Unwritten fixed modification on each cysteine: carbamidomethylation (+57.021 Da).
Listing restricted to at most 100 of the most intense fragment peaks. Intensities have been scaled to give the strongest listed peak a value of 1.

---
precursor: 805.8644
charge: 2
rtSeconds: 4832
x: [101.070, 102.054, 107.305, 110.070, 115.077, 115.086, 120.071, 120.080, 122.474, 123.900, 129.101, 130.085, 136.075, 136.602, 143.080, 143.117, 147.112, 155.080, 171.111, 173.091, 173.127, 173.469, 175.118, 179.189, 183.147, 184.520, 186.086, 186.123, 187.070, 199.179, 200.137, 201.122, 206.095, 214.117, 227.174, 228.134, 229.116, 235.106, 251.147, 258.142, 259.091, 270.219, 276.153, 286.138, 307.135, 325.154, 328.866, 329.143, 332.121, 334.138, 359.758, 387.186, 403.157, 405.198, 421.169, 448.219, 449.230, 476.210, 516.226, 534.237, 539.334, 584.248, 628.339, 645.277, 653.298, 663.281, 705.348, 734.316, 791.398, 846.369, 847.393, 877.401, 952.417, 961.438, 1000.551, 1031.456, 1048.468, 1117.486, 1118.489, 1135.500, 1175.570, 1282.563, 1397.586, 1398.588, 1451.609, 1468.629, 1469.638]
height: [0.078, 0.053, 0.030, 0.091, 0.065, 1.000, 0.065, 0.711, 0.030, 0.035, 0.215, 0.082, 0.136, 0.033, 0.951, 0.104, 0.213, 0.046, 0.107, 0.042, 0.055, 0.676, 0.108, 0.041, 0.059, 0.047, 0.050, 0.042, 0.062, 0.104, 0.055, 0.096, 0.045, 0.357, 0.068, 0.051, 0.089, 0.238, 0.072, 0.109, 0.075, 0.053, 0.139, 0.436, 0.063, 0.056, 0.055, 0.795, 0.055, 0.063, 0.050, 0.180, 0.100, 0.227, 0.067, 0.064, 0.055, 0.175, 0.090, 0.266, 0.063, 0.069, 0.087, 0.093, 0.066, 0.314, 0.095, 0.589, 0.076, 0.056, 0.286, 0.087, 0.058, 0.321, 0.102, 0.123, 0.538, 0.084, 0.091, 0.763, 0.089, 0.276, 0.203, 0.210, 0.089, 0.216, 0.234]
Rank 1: (+43.01)-VADFSSNLAEEEEK (high)
Bond coverage: 13 of 13; Protein match: Myosin-11-like isoform X1 (ROHU_015601, A0A498NNZ3); Position in protein: 884-897; Species: Labeo rohita; Precursor neutral mass: 1609.714 Da; Order not fixed by the main ion series: none
Ion assignments:
m/z 102.054: imm E
m/z 115.086: a1
m/z 120.080: imm F
m/z 129.101: y1-H2O
m/z 130.085: y1-NH3
m/z 143.080: b1
m/z 147.112: y1
m/z 186.123: a2
m/z 187.070: AD internal
m/z 200.137: NL-CO internal
m/z 214.117: b2
m/z 228.134: NL internal
m/z 235.106: FS internal
m/z 258.142: y2-H2O
m/z 259.091: EE internal
m/z 276.153: y2
m/z 329.143: b3
m/z 334.138: ADF internal
m/z 387.186: y3-H2O
m/z 405.198: y3
m/z 421.169: ADFS internal
m/z 476.210: b4
m/z 516.226: y4-H2O
m/z 534.237: y4
m/z 663.281: y5
m/z 734.316: y6
m/z 847.393: y7
m/z 877.401: b8
m/z 961.438: y8
m/z 1031.456: y9-NH3
m/z 1048.468: y9
m/z 1117.486: y10-H2O
m/z 1118.489: y10-NH3
m/z 1135.500: y10
m/z 1282.563: y11
m/z 1397.586: y12
m/z 1398.588: y12 M+1
m/z 1451.609: y13-NH3
m/z 1468.629: y13
m/z 1469.638: y13 M+1

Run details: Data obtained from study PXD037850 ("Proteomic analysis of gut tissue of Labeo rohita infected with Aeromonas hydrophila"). Derived from Labeo rohita. Experimental condition: material: intestine tissue; treatment: vehicle (PBS injection); time: 48 hours post infection. Digestion of the proteins employed trypsin. Precursors were fragmented using HCD; instrument: Orbitrap Fusion.